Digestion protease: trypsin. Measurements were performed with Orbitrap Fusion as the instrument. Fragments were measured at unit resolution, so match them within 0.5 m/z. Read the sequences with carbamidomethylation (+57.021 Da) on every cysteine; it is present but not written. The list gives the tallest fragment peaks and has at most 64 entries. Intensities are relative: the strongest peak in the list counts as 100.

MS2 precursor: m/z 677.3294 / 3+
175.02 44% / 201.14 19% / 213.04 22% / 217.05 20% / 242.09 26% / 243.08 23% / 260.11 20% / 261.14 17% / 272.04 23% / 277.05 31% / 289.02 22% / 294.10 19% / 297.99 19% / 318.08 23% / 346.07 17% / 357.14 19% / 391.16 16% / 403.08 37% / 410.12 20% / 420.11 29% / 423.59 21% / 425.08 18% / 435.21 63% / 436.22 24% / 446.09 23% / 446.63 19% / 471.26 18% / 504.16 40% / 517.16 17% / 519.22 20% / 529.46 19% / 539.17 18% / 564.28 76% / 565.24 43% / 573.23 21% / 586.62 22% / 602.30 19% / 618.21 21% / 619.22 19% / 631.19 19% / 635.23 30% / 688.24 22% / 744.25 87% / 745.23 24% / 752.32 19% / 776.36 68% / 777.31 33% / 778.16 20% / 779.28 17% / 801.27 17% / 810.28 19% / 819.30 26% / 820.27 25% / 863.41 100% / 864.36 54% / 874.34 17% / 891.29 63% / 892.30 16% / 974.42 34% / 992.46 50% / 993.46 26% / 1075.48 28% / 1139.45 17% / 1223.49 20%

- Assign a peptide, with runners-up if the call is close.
  IPSGM[+15.9949]QNFM[+15.9949]ESVLEFIR (prob. 99%)

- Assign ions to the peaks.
  175.02	y_1
435.21	y_3
564.28	y_4
776.36	y_6
863.41	y_7
992.46	y_8
1139.45	y_9
744.25	b_7
891.29	b_8
446.09	b_8++
874.34	b_8-NH3
436.22	y_3 iso1
745.23	b_7 iso1
777.31	y_6 iso1
864.36	y_7 iso1
892.30	b_8 iso1
993.46	y_8 iso1